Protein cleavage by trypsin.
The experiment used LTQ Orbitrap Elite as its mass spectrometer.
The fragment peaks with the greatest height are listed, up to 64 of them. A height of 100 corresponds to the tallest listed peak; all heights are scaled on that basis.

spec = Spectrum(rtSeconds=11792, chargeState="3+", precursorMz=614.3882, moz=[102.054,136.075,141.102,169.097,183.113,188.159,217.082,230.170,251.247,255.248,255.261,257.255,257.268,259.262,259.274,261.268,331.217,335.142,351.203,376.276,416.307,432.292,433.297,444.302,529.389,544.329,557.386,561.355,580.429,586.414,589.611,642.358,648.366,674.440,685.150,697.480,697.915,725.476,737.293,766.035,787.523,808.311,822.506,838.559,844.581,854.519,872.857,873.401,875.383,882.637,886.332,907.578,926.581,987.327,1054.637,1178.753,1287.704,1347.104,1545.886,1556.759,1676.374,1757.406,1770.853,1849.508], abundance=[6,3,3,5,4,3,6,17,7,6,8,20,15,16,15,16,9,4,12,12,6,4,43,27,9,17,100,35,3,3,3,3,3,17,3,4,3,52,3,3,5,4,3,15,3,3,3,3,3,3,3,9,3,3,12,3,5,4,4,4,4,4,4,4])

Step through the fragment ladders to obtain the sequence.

Neutral precursor mass: 1840.143 Da, from m/z 614.3882 at charge 3+.

The y ions, taken from the C-terminus, build up from water plus a proton (19.018):
y1 376.276: +357.258 = K(+229.16)
y2 433.297: +57.021 = G
y3 561.355: +128.058 = Q
y4 674.440: +113.085 = L/I
y5 787.523: +113.083 = L/I
Remainder from the last y ion to MH+: 1053.63 = a gap that this step does not resolve

The b-ion series, read from the N-terminus, with a start of 1.007 (one proton):
b1 331.217: +330.210 = T with the terminal +229.16
b2 444.302: +113.085 = L/I
b3 557.386: +113.084 = L/I
b5 725.476: +168.090 = a gap that could be A + P
b6 838.559: +113.083 = L/I
b8 1054.637: +216.078 = a gap that could be D + T, or E + S

Result: (+229.16)-TLL[gap 168.090]L[gap 216.078]LLQGK(+229.16), incomplete where a mass is shown. L stands for leucine or isoleucine, which have the same mass.

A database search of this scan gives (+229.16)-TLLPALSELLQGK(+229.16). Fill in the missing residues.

168.090: PA, 168.090 by calculation
216.078: SE, 216.075 by calculation
Peptide mass: 1840.144 Da (calculated).

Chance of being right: 99%
Identified fragments:
* 102.054 = E immonium
* 141.102 = internal PA-CO
* 169.097 = internal PA
* 217.082 = internal SE
* 230.170 = cleaved tag
* 331.217 = b1
* 376.276 = y1
* 416.307 = a2
* 433.297 = y2
* 444.302 = b2
* 529.389 = a3
* 544.329 = y3-NH3
* 557.386 = b3
* 561.355 = y3
* 674.440 = y4
* 697.480 = a5
* 725.476 = b5
* 787.523 = y5
* 838.559 = b6
* 907.578 = b7-H2O
* 1054.637 = b8